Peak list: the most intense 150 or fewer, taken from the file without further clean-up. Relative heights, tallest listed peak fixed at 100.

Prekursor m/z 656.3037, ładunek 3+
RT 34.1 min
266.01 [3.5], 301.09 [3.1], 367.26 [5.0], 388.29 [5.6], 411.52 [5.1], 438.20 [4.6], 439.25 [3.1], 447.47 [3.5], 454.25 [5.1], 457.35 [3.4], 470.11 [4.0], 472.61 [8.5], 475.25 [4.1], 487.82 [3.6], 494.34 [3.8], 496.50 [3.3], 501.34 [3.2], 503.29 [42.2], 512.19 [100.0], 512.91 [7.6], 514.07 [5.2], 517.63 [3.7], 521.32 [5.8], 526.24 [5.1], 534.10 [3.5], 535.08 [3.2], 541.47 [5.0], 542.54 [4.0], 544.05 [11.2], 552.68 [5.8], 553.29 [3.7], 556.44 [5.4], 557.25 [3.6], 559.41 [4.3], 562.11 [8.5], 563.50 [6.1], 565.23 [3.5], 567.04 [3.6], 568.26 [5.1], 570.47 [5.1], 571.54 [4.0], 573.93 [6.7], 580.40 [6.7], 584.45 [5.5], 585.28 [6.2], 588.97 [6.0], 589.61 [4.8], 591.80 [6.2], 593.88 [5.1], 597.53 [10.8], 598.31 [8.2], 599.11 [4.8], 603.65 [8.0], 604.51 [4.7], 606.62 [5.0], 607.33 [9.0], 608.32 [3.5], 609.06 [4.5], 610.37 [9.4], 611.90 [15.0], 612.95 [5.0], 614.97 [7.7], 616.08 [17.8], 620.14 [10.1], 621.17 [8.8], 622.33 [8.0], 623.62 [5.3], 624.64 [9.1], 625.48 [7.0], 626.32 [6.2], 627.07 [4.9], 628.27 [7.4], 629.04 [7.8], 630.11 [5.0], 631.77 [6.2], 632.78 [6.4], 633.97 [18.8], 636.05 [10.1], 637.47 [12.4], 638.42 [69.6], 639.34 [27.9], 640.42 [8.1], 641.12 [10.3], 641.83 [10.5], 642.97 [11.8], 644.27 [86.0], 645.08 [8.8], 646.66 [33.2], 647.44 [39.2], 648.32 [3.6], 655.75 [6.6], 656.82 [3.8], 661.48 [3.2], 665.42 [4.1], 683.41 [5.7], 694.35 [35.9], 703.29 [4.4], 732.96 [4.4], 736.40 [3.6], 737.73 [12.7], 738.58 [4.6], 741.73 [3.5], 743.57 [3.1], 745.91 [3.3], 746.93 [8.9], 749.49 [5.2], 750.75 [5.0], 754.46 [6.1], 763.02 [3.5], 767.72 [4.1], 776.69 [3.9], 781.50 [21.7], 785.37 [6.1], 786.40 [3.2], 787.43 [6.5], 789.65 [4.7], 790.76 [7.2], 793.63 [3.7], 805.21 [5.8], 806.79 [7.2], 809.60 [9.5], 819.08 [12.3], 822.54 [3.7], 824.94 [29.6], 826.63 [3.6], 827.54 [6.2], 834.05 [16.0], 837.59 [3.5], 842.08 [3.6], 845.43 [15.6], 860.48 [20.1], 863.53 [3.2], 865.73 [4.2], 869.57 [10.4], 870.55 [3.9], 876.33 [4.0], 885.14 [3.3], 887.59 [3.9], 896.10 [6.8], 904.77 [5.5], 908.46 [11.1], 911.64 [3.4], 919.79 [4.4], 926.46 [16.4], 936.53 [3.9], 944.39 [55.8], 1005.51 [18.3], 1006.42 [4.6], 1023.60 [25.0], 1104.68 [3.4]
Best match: SAAASSSPDAVPTAADTYER
How sure: 0.99
Calculated mass: 1965.8916 Da | Error: -1.2 ppm | Bonds covered: 11 of 19 | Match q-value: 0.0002
Peaks accounted for:
b4: 301.09
b5: 388.29
b11²⁺: 472.61
b6: 475.25
b12-H2O²⁺ or y9²⁺: 512.19
y10²⁺ or b7: 562.11
y4: 568.26
y11²⁺: 597.53
b14²⁺: 607.33
b15-H2O²⁺: 633.97
b15²⁺: 642.97
y5: 683.41
y13-H2O²⁺: 694.35
y14²⁺: 746.93
y6: 754.46
y15-H2O²⁺: 781.50
y16²⁺: 834.05
b10: 845.43
y17²⁺: 869.57
y8-H2O: 908.46
y8: 926.46
b11: 944.39
y9-H2O: 1005.51
y9-H2O+i: 1006.42
y9: 1023.60

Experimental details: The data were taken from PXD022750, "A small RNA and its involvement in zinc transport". Sampled organism(s): Haloferax volcanii. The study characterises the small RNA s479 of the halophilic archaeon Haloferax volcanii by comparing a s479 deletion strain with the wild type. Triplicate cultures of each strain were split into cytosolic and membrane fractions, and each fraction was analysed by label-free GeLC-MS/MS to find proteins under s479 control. Experimental condition: strain: H66; genotype: wild type; material: cells; extract: cytosolic fraction; medium: Hv-Ca medium with uracil; time: exponential phase (OD650 0.6-0.74). Digested with trypsin. MS2 spectra: CID, acquired on LTQ Orbitrap Velos. Expect fragment mass errors of up to 0.5 m/z.